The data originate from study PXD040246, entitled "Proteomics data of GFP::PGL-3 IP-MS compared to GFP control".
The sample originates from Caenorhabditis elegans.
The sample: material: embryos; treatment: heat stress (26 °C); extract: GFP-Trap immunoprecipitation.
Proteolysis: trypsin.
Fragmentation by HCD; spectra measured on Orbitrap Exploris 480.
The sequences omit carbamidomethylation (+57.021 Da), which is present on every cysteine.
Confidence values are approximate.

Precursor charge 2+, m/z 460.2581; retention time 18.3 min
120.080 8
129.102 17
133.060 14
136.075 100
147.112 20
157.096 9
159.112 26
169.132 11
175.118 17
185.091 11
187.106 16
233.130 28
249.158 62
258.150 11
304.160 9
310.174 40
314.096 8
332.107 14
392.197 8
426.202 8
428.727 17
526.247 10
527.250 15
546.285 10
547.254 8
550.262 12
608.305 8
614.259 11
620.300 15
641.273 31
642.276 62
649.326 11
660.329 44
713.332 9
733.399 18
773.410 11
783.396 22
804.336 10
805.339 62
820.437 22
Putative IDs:
1. VSTDGTVLK (confidence 0.55)
2. VSTKEVEK (confidence 0.40)
The fragments do not clearly separate these candidates.
Peaks accounted for under the best match: [(660.329, "b7"), (159.112, "a2"), (820.437, "y8"), (147.112, "y1"), (733.399, "y7"), (129.102, "y1-H2O"), (187.106, "b2"), (773.410, "b8")]